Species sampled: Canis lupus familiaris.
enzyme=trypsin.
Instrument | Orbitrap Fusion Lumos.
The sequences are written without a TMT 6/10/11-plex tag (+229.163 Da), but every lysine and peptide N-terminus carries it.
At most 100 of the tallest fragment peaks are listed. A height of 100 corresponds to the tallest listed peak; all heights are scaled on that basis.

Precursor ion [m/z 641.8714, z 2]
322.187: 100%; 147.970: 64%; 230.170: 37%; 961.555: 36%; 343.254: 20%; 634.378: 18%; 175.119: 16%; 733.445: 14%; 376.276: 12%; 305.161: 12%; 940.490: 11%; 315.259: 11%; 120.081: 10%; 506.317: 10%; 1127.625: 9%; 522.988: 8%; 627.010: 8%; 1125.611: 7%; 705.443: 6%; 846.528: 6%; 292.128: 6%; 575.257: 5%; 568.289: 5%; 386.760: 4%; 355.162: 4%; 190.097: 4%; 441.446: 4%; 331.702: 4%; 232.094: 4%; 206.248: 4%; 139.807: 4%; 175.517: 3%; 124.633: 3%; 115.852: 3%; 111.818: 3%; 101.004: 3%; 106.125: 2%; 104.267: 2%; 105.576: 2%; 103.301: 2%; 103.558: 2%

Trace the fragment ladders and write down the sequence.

Taking the precursor at m/z 641.8714 with its charge of 2+, we get a neutral mass of 1281.728 Da.

y ladder, starting at 19.018 for water plus a proton, read from the C-terminus:
y1 175.119: +156.101 = R
y2 322.187: +147.068 = F
y 940.490: +618.303 = a gap, not read here
From: last y ion; to: whole peptide (MH+); difference: 342.25 = L/I with the terminal +229.16

For the b series, read from the N-terminus and start from a proton (1.007):
b1 343.254: +342.247 = L/I with the terminal +229.16
b2 506.317: +163.063 = Y
b3 634.378: +128.061 = Q
b4 733.445: +99.067 = V
b5 846.528: +113.083 = L/I
b6 961.555: +115.027 = D
The last b ion falls 303.17 short of MH+ minus water, which corresponds to possibly F + R (order not shown)

IYQVLDFR matches; calculated mass 1281.728 Da. These steps cannot tell L from I.

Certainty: high
Assignments: 120.081 [imm(F)], 175.119 [y1], 230.170 [tag ion], 292.128 [YQ internal], 305.161 [y2-17], 315.259 [a1], 322.187 [y2], 343.254 [b1], 506.317 [b2], 634.378 [b3], 733.445 [b4], 846.528 [b5], 940.490 [y7], 961.555 [b6]